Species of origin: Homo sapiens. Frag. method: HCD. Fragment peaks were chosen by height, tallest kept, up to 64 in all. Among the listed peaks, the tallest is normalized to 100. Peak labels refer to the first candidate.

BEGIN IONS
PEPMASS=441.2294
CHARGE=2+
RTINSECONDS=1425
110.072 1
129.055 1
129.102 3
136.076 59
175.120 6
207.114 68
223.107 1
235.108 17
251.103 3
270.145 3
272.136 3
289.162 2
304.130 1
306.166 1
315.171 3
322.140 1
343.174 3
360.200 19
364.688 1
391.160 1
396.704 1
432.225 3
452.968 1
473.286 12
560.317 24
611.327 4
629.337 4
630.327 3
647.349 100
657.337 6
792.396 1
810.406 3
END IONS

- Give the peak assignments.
  175.120 = y1; 289.162 = y2; 360.200 = y3; 473.286 = y4; 560.317 = y5; 647.349 = y6; 810.406 = y7; 235.108 = b2; 322.140 = b3; 272.136 = y2-NH3; 343.174 = y3-NH3; 629.337 = y6-H2O; 630.327 = y6-NH3; 315.171 = y6-H2O^2+; 792.396 = y7-H2O; 396.704 = y7-H2O^2+; 304.130 = b3-H2O; 391.160 = b4-H2O; 207.114 = a2; 432.225 = precursor-H2O^2+; 223.107 = int(YS-CO); 251.103 = int(YS); 136.076 = Imm-Y

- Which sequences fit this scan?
  AYSSLANR - 99%